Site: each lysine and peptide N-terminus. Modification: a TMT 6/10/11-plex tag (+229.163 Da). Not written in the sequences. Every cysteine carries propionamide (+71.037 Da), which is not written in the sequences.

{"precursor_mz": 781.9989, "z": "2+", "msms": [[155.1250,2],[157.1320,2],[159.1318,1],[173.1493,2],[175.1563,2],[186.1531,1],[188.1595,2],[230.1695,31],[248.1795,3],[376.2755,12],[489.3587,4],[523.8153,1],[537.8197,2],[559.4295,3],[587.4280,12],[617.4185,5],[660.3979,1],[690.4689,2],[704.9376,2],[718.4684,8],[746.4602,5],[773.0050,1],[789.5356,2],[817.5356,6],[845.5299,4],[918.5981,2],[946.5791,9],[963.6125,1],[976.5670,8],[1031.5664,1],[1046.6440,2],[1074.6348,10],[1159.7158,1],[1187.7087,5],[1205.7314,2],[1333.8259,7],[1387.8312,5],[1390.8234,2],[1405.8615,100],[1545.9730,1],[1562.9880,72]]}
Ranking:
1. KMVEQLK | 0.99
Molecular formula: C62[13C]12H130N13[15N]3O17S | Calculated monoisotopic mass: 1561.9834 Da | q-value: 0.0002 | Protein match: Guanine nucleotide-binding protein G(I)/G(S)/G(O) subunit gamma-3 (Gng3, P63216) | Neutral mass: 1561.983 Da
Assigned peaks:
whole tag	230.1695
y1	376.2755
y2	489.3587
b5(2+)	537.8197
a1	559.4295
b1	587.4280
y3	617.4185
a2	690.4689
b2	718.4684
y4	746.4602
a3	789.5356
b3	817.5356
y5	845.5299
b4	946.5791
y6	976.5670
a5	1046.6440
b5	1074.6348
prec	1562.9880

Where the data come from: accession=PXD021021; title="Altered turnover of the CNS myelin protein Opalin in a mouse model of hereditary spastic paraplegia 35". The sample was taken from Mus musculus. Recorded for this sample: material: brain myelin; mixed conditions: wild type and FA2H knockout at 6, 13 and 17 months. The protease used was trypsin. Instrument: LTQ Orbitrap Velos. The software merged each recognised isotope cluster into one peak at charge 1.